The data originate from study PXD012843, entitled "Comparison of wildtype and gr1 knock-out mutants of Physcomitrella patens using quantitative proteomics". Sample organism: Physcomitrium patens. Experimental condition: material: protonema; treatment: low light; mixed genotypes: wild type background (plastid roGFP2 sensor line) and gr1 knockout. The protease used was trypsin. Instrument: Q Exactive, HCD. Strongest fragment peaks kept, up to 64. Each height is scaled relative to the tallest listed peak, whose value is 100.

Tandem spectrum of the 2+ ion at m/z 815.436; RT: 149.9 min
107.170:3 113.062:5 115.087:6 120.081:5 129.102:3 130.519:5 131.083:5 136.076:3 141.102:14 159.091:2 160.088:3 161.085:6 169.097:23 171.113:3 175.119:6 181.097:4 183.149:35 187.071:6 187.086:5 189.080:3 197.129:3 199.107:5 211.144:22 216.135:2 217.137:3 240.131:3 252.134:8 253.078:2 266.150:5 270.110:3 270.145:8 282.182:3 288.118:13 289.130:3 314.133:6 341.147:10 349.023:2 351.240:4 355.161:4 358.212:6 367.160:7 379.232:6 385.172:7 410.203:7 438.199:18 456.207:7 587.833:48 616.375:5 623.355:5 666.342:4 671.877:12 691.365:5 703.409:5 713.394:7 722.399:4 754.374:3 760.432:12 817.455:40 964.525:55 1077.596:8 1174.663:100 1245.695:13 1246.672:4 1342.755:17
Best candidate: ADTPAPIFGGSTGGLLR
Estimated confidence: 0.99
Mods: none; Elemental formula: C72H116N20O23; Monoisotopic mass: 1628.8522 Da; Explained intensity: 84%; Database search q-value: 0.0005; Peptide ends: one end was not made by the enzyme; Order not shown by the fragments: A1-D2, T12-L16
Ion assignments: 120.081 Imm-F, 141.102 internal PA-28, 169.097 internal PA, 171.113 internal GL, 175.119 y1, 181.097 internal TP-18, 183.149 internal PI-28, 187.071 b2, 199.107 internal TP, 211.144 internal PI, 252.134 internal TPA-18, 266.150 internal PAP, 270.110 b3-18, 270.145 internal TPA, 282.182 internal API, 288.118 b3, 314.133 internal DTP, 358.212 internal PIF, 367.160 b4-18, 379.232 internal PAPI, 385.172 b4, 438.199 b5-18, 456.207 b5, 587.833 y12(2+), 616.375 y6, 623.355 y13(2+), 666.342 b7, 671.877 y14(2+), 703.409 y7, 713.394 y15-18(2+), 722.399 y15(2+), 760.432 y8, 817.455 y9, 964.525 y10, 1077.596 y11, 1174.663 y12, 1245.695 y13, 1342.755 y14